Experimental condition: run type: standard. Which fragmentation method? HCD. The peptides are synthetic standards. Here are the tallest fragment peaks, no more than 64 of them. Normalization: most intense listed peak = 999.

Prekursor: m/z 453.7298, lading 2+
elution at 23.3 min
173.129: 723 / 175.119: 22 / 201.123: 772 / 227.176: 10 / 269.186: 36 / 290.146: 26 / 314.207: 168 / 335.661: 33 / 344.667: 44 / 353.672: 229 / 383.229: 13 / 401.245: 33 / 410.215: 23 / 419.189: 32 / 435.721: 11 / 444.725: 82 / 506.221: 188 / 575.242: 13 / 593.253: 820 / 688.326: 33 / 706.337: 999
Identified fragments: 175.119 -> y1, 290.146 -> y2, 419.189 -> y3, 506.221 -> y4, 593.253 -> y5, 706.337 -> y6, 353.672 -> y6++, 410.215 -> y7++, 201.123 -> b2, 314.207 -> b3, 575.242 -> y5-H2O, 688.326 -> y6-H2O, 344.667 -> y6-H2O++, 383.229 -> b4-H2O, 173.129 -> a2, 444.725 -> precursor-H2O++, 227.176 -> internal LL
Match: SLLSSEDR (prob. 0.99)
Molecular formula: C36H63N11O16 | Calculated monoisotopic mass: 905.4454 Da | Error: -0.4 ppm | Matched intensity: 97% | Precursor neutral mass: 905.445 Da